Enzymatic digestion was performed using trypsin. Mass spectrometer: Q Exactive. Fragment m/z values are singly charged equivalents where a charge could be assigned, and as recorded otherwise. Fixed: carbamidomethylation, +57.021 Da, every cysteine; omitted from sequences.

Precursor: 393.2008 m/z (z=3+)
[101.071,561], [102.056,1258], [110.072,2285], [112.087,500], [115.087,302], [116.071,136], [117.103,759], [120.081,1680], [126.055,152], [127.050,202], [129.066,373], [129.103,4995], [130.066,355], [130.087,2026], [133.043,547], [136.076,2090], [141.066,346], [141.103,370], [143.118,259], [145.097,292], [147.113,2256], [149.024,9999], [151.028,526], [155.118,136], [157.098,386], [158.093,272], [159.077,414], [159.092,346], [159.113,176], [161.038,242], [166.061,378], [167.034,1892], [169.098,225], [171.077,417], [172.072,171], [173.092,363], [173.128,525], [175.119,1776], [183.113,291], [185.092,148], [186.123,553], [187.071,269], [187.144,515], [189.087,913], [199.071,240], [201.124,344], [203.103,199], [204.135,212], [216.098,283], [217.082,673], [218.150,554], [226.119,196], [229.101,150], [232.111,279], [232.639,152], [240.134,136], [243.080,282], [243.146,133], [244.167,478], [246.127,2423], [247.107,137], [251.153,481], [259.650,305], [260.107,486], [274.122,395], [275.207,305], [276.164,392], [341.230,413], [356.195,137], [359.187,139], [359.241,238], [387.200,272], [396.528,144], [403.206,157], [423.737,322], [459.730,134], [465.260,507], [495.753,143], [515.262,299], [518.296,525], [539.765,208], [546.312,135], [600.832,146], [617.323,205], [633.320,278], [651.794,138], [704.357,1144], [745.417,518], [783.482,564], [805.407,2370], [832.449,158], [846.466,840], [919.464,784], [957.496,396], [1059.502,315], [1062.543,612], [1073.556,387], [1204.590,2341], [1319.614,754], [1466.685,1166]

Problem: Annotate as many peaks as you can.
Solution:
- y_1 +K, 147.113
- y_4 +NKE, 518.296
- y_4^2, 259.650
- y_5 +D, 633.320
- y_6 +A, 704.357
- y_7 +T, 805.407
- y_7^2, 403.206
- y_9^2 +CI, 539.765
- b_2 +VC, 260.107
- y_1-H2O, 129.103
- y_1-NH3, 130.087
- y_2-NH3^2, 130.066
- a_2, 232.111
- precursor-H2O^3, 387.200
- imm. E, 102.056
- imm. C(cam), 133.043

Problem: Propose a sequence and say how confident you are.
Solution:
#1 VCITADNKEK | confident